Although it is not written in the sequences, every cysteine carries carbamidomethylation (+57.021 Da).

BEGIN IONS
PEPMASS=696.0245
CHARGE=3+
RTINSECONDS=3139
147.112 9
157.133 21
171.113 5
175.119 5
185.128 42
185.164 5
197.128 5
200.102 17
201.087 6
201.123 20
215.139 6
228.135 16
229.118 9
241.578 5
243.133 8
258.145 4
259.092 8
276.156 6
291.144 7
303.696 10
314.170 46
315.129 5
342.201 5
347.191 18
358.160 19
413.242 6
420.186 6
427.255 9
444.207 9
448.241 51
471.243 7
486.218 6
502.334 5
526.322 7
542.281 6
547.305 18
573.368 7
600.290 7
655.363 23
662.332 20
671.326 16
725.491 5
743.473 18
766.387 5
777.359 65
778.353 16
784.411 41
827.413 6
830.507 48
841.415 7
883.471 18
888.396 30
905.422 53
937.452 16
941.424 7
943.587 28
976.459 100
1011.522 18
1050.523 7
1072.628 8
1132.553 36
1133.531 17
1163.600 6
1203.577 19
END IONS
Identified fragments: y1 +K 147.112, y2 +E 276.156, y3 +A 347.191, y4 +T 448.241, y5 +V 547.305, y6 +D 662.332, y7 +D 777.359, y8 +Q 905.422, y9 +A 976.459, y11 +GV 1132.553, y12 +A 1203.577, b2 +LA 185.128, b3 +E 314.170, b4 +I 427.255, b5 +V 526.322, b6 +E 655.363, b7 +E 784.411, b8 +V 883.471, b10 +AG 1011.522, y2-H2O 258.145, y8-NH3 888.396, y8-H2O²⁺ 444.207, b7-H2O 766.387, a2 157.133, internal-VA 171.113, internal-AQ 200.102, internal-AE 201.087, internal-VT 201.123, internal-EI-CO 215.139, internal-VAG 228.135, internal-VE 229.118, internal-EI 243.133, internal-EE 259.092, internal-AQD 315.129, internal-EIV 342.201, internal-VEE 358.160, internal-EIVE 471.243
Plausible peptides:
  LAEIVEEVAGVAQDDVTAEK (very strong, 99%)
Formula: C89H148N22O35
Calculated mass: 2085.0477 Da
Matched intensity: 74%
Cleavages seen: 18 of 19
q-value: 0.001
Measured neutral mass: 2085.052 Da
Stretches of unproven order: L1-A2

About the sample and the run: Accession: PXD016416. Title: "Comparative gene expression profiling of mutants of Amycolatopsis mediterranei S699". Organism of origin: Amycolatopsis mediterranei S699. The sample: material: cells. Enzyme used for proteolysis: trypsin. Which instrument? Q Exactive.